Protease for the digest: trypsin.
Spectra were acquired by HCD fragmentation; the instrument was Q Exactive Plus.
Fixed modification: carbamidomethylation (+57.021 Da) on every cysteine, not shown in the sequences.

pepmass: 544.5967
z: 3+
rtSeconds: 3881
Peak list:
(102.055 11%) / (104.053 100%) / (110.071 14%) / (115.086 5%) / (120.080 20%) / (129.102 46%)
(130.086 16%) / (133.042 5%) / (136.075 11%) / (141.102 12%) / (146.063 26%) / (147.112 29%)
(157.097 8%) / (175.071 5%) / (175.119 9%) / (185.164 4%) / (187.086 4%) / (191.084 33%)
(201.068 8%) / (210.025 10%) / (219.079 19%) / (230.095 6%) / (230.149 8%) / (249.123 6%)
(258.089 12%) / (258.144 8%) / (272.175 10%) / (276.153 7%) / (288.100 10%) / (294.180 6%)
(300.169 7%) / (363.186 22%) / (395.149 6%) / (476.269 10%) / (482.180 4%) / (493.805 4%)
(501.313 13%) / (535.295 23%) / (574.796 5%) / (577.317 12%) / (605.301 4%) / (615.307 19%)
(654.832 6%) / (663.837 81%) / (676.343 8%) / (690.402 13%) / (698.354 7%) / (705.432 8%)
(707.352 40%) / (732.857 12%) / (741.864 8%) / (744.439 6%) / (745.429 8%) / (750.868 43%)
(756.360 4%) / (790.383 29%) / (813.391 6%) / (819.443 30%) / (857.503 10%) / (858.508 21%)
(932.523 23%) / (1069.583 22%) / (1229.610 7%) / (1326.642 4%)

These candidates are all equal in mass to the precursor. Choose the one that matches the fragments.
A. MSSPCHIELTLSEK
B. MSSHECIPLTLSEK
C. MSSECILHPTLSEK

The peptide is MSSPCHIELTLSEK (A). b and y ions matched: 16 for A, 10 for B and 9 for C.

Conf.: 0.99
Annotation:
147.11 → y1
276.15 → y2
363.19 → y3
476.27 → y4
577.32 → y5
690.40 → y6
819.44 → y7
932.52 → y8
1069.58 → y9
535.30 → y9²⁺
1229.61 → y10
615.31 → y10²⁺
663.84 → y11²⁺
707.35 → y12²⁺
750.87 → y13²⁺
219.08 → b2
129.10 → y1-H2O
130.09 → y1-NH3
258.14 → y2-H2O
654.83 → y11-H2O²⁺
698.35 → y12-H2O²⁺
741.86 → y13-H2O²⁺
201.07 → b2-H2O
288.10 → b3-H2O
191.08 → a2
175.07 → internal SS
230.10 → internal PC-CO
258.09 → internal PC
395.15 → internal PCH
482.18 → internal SPCH
102.06 → imm(E)
104.05 → imm(M)
110.07 → imm(H)
133.04 → imm(C(cam))